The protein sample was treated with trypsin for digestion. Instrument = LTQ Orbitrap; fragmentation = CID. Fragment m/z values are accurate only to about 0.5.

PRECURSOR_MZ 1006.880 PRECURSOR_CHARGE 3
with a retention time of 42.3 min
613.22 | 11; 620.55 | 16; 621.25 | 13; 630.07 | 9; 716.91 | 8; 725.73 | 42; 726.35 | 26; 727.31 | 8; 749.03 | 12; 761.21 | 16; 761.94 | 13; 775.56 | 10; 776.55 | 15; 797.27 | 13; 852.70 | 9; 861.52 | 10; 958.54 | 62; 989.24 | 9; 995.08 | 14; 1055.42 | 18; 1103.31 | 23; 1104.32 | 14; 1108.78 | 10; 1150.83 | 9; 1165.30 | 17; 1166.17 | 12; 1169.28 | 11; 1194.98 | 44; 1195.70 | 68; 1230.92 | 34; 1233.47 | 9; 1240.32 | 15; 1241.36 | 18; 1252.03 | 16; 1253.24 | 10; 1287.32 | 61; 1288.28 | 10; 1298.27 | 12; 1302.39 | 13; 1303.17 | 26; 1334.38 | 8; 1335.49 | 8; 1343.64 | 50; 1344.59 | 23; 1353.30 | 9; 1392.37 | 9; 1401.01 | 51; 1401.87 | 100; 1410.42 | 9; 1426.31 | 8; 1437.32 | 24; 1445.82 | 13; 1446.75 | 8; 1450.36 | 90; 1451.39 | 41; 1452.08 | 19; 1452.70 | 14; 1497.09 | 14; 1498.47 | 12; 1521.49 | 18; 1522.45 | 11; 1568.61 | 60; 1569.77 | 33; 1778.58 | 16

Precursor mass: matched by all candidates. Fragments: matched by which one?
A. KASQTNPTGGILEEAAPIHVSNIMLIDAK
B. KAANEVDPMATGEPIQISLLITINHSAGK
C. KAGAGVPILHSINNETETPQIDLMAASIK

Option: A; peptide: KASQTNPTGGILEEAAPIHVSNIMLIDAK.

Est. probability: 0.99
Marked peaks:
m/z 620.55: y11^2+
m/z 630.07: b6
m/z 716.91: y13-18^2+
m/z 725.73: y13^2+
m/z 749.03: b15^2+
m/z 761.21: y14^2+
m/z 797.27: y15^2+ or y23^3+
m/z 861.52: y16^2+
m/z 958.54: b19^2+
m/z 1055.42: b11
m/z 1103.31: y10
m/z 1104.32: y10 iso1
m/z 1108.78: b22^2+
m/z 1165.30: b23^2+
m/z 1194.98: y23^2+
m/z 1230.92: b24^2+
m/z 1240.32: y11
m/z 1252.03: y24^2+
m/z 1287.32: b25^2+
m/z 1302.39: y25^2+
m/z 1335.49: y12-18
m/z 1343.64: b26^2+
m/z 1353.30: y12
m/z 1401.01: b27^2+
m/z 1410.42: y27^2+
m/z 1426.31: b14
m/z 1445.82: y28^2+
m/z 1450.36: y13
m/z 1451.39: y13 iso1
m/z 1521.49: y14
m/z 1522.45: y14 iso1
m/z 1568.61: b16
m/z 1569.77: b16 iso1
m/z 1778.58: b18